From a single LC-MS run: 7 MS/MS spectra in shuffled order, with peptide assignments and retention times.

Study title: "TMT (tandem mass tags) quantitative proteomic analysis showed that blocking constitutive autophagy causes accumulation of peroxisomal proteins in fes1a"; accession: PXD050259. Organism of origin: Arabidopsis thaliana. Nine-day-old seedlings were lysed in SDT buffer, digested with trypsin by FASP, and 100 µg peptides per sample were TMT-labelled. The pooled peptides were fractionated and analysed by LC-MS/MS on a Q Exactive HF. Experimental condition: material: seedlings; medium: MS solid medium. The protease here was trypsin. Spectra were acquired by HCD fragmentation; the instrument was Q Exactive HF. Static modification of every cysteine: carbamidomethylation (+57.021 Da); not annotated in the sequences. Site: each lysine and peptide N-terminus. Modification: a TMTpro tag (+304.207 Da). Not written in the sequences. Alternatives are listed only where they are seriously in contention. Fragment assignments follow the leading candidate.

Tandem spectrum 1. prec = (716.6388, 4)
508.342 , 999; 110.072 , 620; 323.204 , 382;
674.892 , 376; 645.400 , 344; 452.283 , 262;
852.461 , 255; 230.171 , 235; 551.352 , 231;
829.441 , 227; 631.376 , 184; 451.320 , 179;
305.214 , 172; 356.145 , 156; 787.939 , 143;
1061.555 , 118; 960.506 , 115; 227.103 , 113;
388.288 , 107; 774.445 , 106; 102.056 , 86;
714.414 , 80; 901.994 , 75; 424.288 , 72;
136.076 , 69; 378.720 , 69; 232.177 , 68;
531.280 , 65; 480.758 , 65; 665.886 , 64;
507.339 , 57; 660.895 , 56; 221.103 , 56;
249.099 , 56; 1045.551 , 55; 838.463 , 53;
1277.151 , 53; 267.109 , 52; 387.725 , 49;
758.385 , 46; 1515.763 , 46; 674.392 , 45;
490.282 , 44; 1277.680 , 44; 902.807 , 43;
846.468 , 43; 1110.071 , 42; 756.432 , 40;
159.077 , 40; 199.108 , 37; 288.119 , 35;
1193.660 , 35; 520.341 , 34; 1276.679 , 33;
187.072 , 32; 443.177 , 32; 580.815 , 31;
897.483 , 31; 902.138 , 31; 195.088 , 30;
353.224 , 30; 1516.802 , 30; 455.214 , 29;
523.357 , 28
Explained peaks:
m/z 451.320: y1 +K
m/z 508.342: y2 +G
m/z 645.400: y3 +H
m/z 323.204: y3++
m/z 774.445: y4 +E
m/z 387.725: y4++
m/z 960.506: y6 +GE
m/z 480.758: y6++
m/z 1061.555: y7 +T
m/z 531.280: y7++
m/z 580.815: y8++ +V
m/z 1515.763: y11 +PEE
m/z 758.385: y11++
m/z 452.283: b1 +F
m/z 551.352: b2 +V
m/z 714.414: b3 +Y
m/z 829.441: b4 +D
m/z 631.376: b5++ +K
m/z 674.892: b6++ +S
m/z 787.939: b8++ +PE
m/z 852.461: b9++ +E
m/z 901.994: b10++ +V
m/z 1045.551: b13++ +TGE
m/z 1110.071: b14++ +E
m/z 756.432: y4-H2O
m/z 378.720: y4-H2O++
m/z 665.886: b6-H2O++
m/z 424.288: a1
m/z 523.357: a2
m/z 159.077: internal-TG
m/z 187.072: internal-GE
m/z 195.088: internal-HG
m/z 199.108: internal-PE-CO
m/z 227.103: internal-PE
m/z 249.099: internal-EH-H2O
m/z 267.109: internal-EH
m/z 288.119: internal-TGE
m/z 356.145: internal-PEE
m/z 443.177: internal-SPEE
m/z 455.214: internal-PEEV
m/z 520.341: internal-KS
m/z 102.056: imm E
m/z 110.072: imm H
m/z 136.076: imm Y
m/z 305.214: tag ion
First choice: FVYDKSPEEVTGEEHGK, 99%
RT: 52.5 min

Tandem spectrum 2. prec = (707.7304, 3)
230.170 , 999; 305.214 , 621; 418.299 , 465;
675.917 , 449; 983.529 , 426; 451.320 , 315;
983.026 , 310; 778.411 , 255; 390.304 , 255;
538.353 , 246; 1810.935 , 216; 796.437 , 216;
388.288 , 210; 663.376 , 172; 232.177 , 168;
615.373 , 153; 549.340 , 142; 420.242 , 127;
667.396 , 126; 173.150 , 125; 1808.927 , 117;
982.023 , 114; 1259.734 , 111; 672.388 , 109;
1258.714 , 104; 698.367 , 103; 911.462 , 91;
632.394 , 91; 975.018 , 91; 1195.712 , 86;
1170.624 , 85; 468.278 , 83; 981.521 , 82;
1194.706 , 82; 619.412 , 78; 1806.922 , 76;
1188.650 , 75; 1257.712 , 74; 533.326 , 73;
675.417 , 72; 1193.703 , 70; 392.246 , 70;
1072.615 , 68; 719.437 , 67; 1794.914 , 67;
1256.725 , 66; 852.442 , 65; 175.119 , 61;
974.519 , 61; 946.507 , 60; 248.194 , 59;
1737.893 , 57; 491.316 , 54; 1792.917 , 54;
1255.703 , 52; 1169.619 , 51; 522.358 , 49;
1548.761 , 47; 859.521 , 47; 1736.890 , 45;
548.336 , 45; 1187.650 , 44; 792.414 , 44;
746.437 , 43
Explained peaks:
m/z 451.320: y1 +K
m/z 538.353: y2 +S
m/z 667.396: y3 +E
m/z 796.437: y4 +E
m/z 911.462: y5 +D
m/z 672.388: y6++ +K
m/z 852.442: y9++ +MND
m/z 418.299: b1 +I
m/z 549.340: b2 +M
m/z 663.376: b3 +N
m/z 778.411: b4 +D
m/z 792.414: b8++
m/z 390.304: a1
m/z 305.214: tag ion
First choice: IMNDKDEESK, 99%
RT: 40.9 min

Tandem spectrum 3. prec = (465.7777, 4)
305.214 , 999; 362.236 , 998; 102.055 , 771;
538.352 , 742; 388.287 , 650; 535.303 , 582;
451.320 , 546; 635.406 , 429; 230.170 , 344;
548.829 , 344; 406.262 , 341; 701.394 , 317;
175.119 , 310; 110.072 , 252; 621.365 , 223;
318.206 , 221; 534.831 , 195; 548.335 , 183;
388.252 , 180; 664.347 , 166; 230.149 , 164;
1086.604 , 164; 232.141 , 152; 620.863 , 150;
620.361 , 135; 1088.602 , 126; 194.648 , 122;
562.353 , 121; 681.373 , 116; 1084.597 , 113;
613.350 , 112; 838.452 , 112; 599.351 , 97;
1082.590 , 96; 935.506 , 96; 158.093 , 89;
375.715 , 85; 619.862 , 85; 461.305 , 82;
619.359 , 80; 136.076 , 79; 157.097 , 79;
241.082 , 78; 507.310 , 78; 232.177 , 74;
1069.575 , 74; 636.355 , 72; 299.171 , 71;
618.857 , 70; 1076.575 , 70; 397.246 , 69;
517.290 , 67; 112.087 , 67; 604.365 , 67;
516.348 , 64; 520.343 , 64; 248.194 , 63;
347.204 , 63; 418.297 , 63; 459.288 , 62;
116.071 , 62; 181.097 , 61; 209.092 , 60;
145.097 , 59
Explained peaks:
m/z 451.320: y1 +K
m/z 538.352: y2 +S
m/z 635.406: y3 +P
m/z 318.206: y3++
m/z 406.262: b1 +T
m/z 535.303: b2 +E
m/z 664.347: b3 +E
m/z 548.829: b4++ +K
m/z 613.350: b5++ +E
m/z 520.343: y2-H2O
m/z 517.290: b2-H2O
m/z 507.310: a2
m/z 636.355: a3
m/z 102.055: imm E
m/z 305.214: tag ion
First choice: TEEKEPSK, 99%
RT: 25.2 min

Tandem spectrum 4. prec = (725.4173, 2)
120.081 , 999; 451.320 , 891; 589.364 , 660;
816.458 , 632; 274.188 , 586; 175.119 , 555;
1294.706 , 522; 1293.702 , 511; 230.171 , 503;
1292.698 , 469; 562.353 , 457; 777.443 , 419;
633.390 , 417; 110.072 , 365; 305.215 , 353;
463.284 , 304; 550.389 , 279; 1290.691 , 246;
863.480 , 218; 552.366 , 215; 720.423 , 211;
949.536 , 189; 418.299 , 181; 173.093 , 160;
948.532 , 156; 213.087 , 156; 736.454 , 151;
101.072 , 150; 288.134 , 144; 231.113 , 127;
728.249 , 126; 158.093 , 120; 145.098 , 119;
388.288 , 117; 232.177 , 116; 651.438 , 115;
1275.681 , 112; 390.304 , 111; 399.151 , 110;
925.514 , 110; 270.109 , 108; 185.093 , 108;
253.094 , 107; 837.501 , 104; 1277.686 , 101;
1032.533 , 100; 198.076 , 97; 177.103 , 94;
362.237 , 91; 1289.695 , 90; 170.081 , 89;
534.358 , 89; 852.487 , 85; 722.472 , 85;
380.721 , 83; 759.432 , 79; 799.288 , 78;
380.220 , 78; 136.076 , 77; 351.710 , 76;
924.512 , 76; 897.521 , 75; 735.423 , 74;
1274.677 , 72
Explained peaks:
m/z 175.119: y1 +R
m/z 274.188: y2 +V
m/z 816.458: y7
m/z 1032.533: y9 +TD
m/z 418.299: b1 +L
m/z 735.423: b4 +TDT
m/z 863.480: b5 +Q
m/z 158.093: y1-NH3
m/z 390.304: a1
m/z 101.072: imm Q
m/z 305.215: tag ion
First choice: LTDTQLAEVR, 99%
RT: 52.4 min

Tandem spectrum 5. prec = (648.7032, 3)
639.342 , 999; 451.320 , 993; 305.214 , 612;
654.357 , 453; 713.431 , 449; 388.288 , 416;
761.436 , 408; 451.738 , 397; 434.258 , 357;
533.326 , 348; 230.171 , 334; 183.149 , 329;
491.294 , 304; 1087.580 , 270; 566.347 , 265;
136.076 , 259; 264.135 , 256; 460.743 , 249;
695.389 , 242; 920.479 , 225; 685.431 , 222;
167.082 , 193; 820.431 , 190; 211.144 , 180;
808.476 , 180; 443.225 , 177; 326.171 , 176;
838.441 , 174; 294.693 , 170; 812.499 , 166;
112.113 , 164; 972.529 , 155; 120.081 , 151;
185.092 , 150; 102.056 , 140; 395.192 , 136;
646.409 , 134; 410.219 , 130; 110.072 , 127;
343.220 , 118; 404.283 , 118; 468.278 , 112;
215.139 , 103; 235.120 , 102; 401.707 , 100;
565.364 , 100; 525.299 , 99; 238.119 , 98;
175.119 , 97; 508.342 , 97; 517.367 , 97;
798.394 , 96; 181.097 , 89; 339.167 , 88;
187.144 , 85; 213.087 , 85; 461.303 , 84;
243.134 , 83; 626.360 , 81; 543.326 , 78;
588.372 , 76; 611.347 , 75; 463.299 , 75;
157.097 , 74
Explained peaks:
m/z 451.320: y1 +K
m/z 566.347: y2 +D
m/z 695.389: y3 +E
m/z 808.476: y4 +L
m/z 468.278: b1 +Y
m/z 525.299: b2 +G
m/z 639.342: b3 +N
m/z 920.479: b6-H2O
m/z 611.347: a3
m/z 102.056: imm E
m/z 136.076: imm Y
m/z 305.214: tag ion
First choice: YGNPTTVVLEDK, 99%
RT: 63.7 min

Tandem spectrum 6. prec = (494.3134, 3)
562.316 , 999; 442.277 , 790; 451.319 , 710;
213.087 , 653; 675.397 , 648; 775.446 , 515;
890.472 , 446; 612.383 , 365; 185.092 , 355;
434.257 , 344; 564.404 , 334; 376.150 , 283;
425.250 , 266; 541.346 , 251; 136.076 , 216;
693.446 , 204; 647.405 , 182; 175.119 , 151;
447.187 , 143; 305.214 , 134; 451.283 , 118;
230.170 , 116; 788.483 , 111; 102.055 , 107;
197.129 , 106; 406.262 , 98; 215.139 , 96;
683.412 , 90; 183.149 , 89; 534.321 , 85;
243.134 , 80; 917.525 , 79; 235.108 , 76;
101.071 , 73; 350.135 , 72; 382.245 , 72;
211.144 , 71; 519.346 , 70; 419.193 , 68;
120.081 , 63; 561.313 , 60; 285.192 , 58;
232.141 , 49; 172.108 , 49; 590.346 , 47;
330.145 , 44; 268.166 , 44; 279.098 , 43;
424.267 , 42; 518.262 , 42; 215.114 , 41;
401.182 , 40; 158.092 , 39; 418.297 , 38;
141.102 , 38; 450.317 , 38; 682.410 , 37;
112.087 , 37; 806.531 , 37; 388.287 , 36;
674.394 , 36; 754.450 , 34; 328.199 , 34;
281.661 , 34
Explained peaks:
m/z 451.319: y1 +K
m/z 564.404: y2 +L
m/z 693.446: y3 +E
m/z 806.531: y4 +L
m/z 434.257: b1 +E
m/z 562.316: b2 +Q
m/z 675.397: b3 +L
m/z 788.483: b4 +L
m/z 917.525: b5 +E
m/z 406.262: a1
m/z 534.321: a2
m/z 647.405: a3
m/z 101.071: imm Q
m/z 102.055: imm E
m/z 305.214: tag ion
First choice: EQLLELK, 99%
RT: 69.4 min

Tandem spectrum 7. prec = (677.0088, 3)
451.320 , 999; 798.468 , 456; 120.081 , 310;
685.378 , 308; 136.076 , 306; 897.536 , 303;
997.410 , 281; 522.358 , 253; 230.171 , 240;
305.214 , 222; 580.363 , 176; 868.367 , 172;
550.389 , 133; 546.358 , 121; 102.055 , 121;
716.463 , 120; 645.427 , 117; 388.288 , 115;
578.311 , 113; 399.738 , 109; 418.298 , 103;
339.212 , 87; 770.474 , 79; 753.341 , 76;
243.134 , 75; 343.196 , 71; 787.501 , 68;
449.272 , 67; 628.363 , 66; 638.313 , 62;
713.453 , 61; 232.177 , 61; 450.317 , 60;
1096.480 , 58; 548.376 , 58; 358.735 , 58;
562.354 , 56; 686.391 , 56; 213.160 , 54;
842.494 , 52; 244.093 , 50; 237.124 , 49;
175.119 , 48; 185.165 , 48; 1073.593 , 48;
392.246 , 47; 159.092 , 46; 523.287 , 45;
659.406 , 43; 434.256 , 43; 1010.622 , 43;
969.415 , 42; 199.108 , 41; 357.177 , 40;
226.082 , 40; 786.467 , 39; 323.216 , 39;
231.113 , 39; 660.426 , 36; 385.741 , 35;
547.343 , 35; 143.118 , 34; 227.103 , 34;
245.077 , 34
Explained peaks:
m/z 451.320: y1 +K
m/z 522.358: y2 +A
m/z 786.467: y4 +TY
m/z 392.246: b1 +S
m/z 523.287: b2 +M
m/z 638.313: b3 +D
m/z 753.341: b4 +D
m/z 868.367: b5 +D
m/z 997.410: b6 +E
m/z 1096.480: b7 +V
m/z 969.415: a6
m/z 102.055: imm E
m/z 120.081: imm F
m/z 136.076: imm Y
m/z 305.214: tag ion
First choice: SMDDDEVFTYAK, 99%
RT: 67.1 min